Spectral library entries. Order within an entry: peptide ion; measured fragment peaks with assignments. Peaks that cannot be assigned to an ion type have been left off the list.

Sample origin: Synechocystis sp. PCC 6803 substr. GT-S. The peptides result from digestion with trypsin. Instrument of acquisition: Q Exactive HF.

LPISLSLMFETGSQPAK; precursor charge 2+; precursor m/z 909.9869
147.113	251	y1
183.149	580	a2
201.123	293	y2-NH3
211.144	999	b2
298.176	368	y3-NH3
315.203	917	y3
324.228	238	b3
332.163	238	int. SLM
393.250	559	b4-H2O
411.260	562	b4
496.352	203	a5
506.332	287	b5-H2O
524.346	192	b5
587.314	297	y6
593.366	319	b6-H2O
611.380	204	b6
688.359	475	y7
817.403	319	y8
853.448	174	y16^2+
853.950	217	y16^2+ isotope
964.474	812	y9
1095.516	808	y10
1208.603	472	y11
1295.628	993	y12
1408.713	277	y13
1495.748	682	y14
1608.846	217	y15
1609.838	282	y15 isotope
Assignment confidence: 99%

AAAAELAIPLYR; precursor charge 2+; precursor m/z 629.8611
175.119	145	y1
214.118	362	b3
272.124	116	int. AAE
285.156	168	b4
343.161	96	int. AAAE
414.198	195	b5
527.282	260	b6
548.319	999	y4
598.319	293	b7
661.403	545	y5
732.440	979	y6
845.524	683	y7
974.567	480	y8
1045.606	220	y9
Assignment confidence: 99%